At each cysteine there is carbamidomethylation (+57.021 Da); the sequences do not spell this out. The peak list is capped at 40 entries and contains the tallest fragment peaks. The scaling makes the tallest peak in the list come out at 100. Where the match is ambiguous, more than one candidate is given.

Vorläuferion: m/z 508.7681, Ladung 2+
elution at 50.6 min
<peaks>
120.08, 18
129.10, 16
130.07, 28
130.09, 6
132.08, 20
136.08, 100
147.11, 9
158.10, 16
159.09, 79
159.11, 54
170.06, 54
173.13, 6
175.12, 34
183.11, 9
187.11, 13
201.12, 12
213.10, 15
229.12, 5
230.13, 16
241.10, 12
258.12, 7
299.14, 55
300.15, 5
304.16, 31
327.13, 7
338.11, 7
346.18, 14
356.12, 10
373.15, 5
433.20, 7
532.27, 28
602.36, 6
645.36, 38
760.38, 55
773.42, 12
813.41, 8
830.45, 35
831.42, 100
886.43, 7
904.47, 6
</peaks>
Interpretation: WGGNGGLSIR [90%]
PTMs: none
Theoretical neutral mass: 1015.5199 Da
Precursor mass error: +1.7 ppm
Bond coverage: 4 of 9
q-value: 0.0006
Neutral mass: 1015.522 Da
What each peak is:
159.09: imm W
830.45: y(9)
175.12: y(1)
773.42: y(8)
813.41: y(9)-NH3
602.36: y(6)

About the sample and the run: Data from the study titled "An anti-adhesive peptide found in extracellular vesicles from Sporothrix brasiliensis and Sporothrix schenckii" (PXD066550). This sample is of Sporothrix sp. origin. EVs lyophilized, bead-lysed in 8 M urea, reduced (DTT), alkylated (iodoacetamide), trypsin-digested, stage-tip desalted; nanoLC C18 90-min gradient on Orbitrap Exploris 480, DDA with HCD. Cleavage enzyme: trypsin. Acquisition: HCD on Orbitrap Exploris 480.